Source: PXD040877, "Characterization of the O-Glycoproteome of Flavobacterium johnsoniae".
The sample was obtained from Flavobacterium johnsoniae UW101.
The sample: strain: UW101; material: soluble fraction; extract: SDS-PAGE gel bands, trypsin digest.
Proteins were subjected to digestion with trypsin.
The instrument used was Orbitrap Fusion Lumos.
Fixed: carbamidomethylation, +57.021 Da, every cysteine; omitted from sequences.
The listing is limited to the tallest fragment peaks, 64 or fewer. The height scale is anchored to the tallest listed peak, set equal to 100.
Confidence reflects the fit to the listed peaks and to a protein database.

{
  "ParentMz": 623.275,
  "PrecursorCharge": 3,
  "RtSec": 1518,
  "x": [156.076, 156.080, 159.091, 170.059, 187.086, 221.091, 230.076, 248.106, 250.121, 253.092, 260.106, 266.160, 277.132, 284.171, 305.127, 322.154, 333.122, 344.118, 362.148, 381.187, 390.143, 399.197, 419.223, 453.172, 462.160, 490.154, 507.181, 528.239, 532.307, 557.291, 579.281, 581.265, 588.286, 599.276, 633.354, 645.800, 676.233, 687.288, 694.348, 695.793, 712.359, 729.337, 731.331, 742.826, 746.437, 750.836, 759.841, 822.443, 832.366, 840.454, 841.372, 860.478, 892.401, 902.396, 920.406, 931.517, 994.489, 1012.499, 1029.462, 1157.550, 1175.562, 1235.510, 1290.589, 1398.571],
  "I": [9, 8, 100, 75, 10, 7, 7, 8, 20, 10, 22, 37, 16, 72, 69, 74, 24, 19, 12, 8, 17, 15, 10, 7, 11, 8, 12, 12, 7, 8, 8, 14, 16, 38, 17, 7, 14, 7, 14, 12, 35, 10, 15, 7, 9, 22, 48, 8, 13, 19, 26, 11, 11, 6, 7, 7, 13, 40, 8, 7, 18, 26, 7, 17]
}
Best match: WYGGNDYGDKLAEDHK [0.99]
Modifications: none
Theoretical neutral mass: 1866.8173 Da
Intensity explained: 60%
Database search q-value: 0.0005
From protein: Small ribosomal subunit protein uS3 (rpsC, A5FMZ4)
Organism: Flavobacterium johnsoniae
Residues the ladder does not order: G4-N5, G8-D9, H15-K16
Ion assignments:
y2	284.17
y3	399.20
y4	528.24
y5	599.28
y6	712.36
y7	840.45
y9	1012.50
y10	1175.56
y10++	588.29
y11	1290.59
y11++	645.80
y13++	731.33
y14++	759.84
y15++	841.37
y2-H2O	266.16
y3-H2O	381.19
y5-H2O	581.27
y6-H2O	694.35
y7-H2O	822.44
y9-H2O	994.49
y10-H2O	1157.55
y10-H2O++	579.28
y14-H2O++	750.84
y15-H2O++	832.37
b6-NH3	676.23
a2	322.15
YG internal	221.09
ND internal	230.08
DH internal	253.09
GGND internal	344.12
AEDH internal	453.17
Imm-W	159.09